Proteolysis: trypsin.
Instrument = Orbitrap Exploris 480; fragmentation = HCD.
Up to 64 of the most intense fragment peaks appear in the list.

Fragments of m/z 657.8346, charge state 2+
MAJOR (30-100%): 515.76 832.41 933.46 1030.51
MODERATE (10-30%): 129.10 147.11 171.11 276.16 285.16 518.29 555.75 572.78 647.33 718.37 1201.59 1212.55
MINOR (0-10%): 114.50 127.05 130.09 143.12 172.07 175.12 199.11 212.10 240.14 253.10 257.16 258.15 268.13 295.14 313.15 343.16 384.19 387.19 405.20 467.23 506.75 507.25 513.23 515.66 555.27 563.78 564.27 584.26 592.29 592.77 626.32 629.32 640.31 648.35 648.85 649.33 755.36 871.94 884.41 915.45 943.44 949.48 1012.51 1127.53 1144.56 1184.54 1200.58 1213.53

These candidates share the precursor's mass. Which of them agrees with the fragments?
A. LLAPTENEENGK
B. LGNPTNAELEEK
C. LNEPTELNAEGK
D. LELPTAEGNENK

Option B. Matched b and y ions stand at 1 for A, 15 for B, 2 for C and 1 for D.

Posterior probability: 99%
Annotated peaks:
y1-H2O: 129.10
y1-NH3: 130.09
a2: 143.12
y1: 147.11
b2: 171.11
int. GN: 172.07
int. PT: 199.11
int. NP: 212.10
a3: 257.16
y2-H2O: 258.15
b3-NH3: 268.13
y2: 276.16
b3: 285.16
int. NPT-H2O: 295.14
int. NPT: 313.15
int. PTNA: 384.19
y3-H2O: 387.19
y3: 405.20
y8 2+: 467.23
y9-H2O 2+: 506.75
y9-NH3 2+: 507.25
int. PTNAE: 513.23
y9 2+: 515.76
y4: 518.29
y10-H2O 2+: 563.78
y10-NH3 2+: 564.27
y10 2+: 572.78
y11-H2O 2+: 592.29
y11-NH3 2+: 592.77
int. PTNAEL: 626.32
y5-H2O: 629.32
y5: 647.33
y6: 718.37
y7: 832.41
y8-H2O: 915.45
y8: 933.46
y9-H2O: 1012.51
y9: 1030.51
y10-NH3: 1127.53
y10: 1144.56
y11-NH3: 1184.54